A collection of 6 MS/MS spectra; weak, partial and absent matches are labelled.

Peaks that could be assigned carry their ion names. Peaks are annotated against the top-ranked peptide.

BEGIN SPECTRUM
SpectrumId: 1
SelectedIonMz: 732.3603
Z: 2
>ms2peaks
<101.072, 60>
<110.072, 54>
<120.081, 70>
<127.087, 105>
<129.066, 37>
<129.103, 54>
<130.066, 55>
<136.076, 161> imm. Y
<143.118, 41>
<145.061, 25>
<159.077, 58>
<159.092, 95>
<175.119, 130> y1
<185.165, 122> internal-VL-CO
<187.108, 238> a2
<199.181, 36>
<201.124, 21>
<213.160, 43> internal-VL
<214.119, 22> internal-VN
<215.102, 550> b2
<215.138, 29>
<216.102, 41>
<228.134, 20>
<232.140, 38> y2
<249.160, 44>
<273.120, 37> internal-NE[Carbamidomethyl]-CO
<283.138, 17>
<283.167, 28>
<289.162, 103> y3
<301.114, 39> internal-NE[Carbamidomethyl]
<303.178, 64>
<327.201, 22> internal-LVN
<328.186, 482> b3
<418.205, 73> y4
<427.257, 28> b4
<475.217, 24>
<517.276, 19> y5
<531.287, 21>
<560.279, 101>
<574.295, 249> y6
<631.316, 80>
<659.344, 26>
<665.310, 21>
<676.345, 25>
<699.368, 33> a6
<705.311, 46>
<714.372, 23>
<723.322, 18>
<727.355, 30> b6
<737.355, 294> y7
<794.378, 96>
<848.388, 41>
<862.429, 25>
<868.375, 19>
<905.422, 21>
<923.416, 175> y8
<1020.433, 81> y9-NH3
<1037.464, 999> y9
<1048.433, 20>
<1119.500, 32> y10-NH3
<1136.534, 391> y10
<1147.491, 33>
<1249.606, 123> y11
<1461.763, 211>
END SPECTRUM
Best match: DVLVNE[Carbamidomethyl]YGVEGGR
Certainty: 75%

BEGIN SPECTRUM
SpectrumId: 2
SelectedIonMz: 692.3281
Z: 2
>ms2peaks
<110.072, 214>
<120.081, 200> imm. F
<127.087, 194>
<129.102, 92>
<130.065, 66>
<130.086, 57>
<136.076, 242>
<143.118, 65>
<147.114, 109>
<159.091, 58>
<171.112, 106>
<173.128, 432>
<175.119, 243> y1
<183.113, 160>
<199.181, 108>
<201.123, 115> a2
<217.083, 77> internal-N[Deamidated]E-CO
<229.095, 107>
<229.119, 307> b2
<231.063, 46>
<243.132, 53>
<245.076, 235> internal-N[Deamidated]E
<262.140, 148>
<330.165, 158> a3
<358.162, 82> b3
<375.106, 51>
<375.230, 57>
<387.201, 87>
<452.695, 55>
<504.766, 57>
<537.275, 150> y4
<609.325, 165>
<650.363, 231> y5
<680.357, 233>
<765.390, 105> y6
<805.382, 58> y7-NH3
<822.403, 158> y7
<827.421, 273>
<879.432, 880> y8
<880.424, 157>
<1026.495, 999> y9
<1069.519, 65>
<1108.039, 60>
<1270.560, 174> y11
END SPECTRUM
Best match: LN[Deamidated]EFGGDISQFR
Certainty: 99%

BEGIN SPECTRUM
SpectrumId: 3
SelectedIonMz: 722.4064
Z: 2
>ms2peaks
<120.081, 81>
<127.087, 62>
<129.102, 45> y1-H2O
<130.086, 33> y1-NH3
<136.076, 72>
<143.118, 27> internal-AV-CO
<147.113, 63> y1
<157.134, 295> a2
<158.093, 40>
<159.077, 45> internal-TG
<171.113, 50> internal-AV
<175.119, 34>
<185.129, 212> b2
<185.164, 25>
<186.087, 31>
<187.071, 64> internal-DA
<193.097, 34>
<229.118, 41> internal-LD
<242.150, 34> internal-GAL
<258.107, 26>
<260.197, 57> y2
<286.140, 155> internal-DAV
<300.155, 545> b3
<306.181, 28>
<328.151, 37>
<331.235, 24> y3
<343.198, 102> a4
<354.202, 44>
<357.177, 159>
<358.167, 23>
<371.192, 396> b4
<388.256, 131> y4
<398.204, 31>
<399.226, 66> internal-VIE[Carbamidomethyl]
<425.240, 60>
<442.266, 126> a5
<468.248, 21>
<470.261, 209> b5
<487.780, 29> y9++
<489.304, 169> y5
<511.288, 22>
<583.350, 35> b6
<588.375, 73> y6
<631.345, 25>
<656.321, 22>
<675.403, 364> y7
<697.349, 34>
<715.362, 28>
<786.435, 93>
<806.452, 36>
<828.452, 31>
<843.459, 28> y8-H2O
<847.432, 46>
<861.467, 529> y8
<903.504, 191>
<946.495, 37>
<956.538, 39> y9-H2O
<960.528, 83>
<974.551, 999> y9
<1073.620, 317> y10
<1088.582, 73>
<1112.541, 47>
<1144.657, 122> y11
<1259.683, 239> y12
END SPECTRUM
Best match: ALDAVIE[Carbamidomethyl]SVTGALK
Certainty: 90%

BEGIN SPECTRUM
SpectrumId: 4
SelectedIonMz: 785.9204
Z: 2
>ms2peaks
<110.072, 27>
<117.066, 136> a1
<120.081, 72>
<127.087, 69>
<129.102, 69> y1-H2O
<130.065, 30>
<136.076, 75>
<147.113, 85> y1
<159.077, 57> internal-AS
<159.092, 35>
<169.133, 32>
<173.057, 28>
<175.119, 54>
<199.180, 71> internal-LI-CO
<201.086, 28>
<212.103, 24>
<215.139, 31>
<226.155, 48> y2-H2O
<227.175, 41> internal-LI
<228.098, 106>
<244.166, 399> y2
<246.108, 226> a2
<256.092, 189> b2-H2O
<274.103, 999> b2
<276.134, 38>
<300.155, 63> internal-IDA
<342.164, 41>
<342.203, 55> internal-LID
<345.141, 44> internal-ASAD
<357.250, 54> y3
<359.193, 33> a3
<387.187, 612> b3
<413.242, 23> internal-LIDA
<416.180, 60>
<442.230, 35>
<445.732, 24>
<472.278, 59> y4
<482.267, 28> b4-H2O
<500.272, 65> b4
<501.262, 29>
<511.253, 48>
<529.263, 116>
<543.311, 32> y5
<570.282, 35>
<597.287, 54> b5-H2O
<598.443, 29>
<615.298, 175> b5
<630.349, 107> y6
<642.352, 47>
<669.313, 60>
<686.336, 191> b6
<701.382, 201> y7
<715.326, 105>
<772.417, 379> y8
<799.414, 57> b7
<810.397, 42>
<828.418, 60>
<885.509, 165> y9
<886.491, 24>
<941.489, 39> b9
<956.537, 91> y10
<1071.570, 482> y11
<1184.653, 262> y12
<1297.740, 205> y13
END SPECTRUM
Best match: [Carbamidomethyl]-SELIDAIAASADIPK
Certainty: 45%
Alternatives: SE[Carbamidomethyl]LIDAIAASADIPK (25%)
Same sequence; the site is what is uncertain.

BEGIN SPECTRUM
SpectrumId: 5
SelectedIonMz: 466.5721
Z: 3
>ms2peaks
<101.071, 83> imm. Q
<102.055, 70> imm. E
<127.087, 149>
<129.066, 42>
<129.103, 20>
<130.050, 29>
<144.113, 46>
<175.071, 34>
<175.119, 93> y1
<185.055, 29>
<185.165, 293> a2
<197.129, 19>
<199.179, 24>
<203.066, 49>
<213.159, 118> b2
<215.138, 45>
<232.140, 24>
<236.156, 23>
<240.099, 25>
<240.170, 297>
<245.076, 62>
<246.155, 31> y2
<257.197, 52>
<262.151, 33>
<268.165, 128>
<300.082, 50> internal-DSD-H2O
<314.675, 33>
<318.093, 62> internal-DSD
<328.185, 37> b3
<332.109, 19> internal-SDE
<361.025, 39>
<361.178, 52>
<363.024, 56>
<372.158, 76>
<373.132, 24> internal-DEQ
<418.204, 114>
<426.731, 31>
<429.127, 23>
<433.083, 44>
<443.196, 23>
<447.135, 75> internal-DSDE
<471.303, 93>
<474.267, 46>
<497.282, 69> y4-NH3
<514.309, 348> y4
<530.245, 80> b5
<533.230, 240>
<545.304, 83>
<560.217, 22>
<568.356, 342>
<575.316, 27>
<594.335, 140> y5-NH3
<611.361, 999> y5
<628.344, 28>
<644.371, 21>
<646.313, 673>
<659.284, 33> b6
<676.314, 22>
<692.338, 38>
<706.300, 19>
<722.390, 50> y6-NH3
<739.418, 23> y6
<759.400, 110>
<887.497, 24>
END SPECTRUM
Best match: LVDSDEQPPK[Carbamyl]AR
Certainty: 90%

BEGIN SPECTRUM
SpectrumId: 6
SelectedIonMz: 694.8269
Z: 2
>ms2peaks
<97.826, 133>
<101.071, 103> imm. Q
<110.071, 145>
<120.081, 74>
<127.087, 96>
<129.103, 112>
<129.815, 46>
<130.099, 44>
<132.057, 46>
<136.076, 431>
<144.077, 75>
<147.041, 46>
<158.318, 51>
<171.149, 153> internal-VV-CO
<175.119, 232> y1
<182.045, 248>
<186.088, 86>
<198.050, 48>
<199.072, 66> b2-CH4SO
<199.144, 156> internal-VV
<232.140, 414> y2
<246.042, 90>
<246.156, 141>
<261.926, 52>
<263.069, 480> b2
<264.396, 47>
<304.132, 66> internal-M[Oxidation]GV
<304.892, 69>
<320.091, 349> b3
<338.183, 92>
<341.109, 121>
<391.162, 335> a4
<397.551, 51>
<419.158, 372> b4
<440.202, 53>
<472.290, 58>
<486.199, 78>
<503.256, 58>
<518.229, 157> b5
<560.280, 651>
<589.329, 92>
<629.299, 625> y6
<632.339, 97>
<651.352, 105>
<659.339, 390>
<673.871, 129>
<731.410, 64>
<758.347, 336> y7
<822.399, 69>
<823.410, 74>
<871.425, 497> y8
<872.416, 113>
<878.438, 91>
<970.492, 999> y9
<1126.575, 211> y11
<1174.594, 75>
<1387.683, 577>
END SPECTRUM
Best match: DM[Oxidation]GVVIEGPQN[Deamidated]GR
Certainty: 98%

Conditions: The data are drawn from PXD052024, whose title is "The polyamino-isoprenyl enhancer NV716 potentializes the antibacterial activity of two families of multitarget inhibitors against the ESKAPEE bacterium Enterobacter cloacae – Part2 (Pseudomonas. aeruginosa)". In terms of species, the sample is from Pseudomonas aeruginosa BWHPSA046. Target proteins of the cyclophostin/cyclipostin analog inhibitor probe CyC32yne were captured from a total lysate of Pseudomonas aeruginosa PAO1 by click-chemistry activity-based protein profiling. Probe-treated lysate was compared with a DMSO control lysate by label-free proteomics. Proteolytic enzyme: trypsin. The instrument used was Q Exactive Plus. The peak lists were processed by MaxQuant, which moves fragments of known charge to their 1+ m/z.